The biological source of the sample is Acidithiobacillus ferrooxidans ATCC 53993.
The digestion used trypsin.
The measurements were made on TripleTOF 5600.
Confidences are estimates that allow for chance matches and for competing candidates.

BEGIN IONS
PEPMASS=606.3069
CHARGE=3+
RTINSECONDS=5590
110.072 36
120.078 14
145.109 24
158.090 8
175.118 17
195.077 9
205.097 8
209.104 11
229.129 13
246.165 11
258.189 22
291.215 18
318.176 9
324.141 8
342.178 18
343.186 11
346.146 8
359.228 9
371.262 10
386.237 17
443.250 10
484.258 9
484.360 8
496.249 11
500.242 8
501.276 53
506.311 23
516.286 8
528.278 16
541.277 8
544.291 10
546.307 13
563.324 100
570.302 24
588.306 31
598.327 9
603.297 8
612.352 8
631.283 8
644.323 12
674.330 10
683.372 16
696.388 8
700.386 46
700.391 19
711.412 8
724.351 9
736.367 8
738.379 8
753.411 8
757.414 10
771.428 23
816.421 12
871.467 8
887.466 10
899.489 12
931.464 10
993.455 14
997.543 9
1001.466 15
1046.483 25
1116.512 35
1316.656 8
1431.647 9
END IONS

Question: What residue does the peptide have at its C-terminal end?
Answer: Arginine (R)

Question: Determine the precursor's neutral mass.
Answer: By the relation M = (m/z − 1.00728) × 3, M is 1815.899 Da.

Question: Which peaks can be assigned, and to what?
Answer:
- 175.118: y1 +R
- 506.311: y4 +FLA
- 563.324: y5 +G
- 700.391: y6 +H
- 771.428: y7 +A
- 1001.466: y9 +DD
- 1116.512: y10 +D
- 1431.647: y13 +DSL
- 258.189: b1 +[iTRAQ4plex]-L
- 501.276: b3 +QD
- 588.306: b4 +S
- 816.421: b6 +LD
- 931.464: b7 +D
- 1046.483: b8 +D
- 158.090: y1-NH3
- 229.129: y2-NH3
- 546.307: y5-NH3
- 342.178: y6-NH3^2+
- 484.258: b3-NH3
- 570.302: b4-H2O
- 683.372: b5-H2O
- 205.097: internal GF
- 209.104: internal AH
- 110.072: imm(H)
- 145.109: intact tag

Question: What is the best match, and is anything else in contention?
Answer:
#1 [iTRAQ4plex]-LQDSLDDDAHGFLAR (0.99)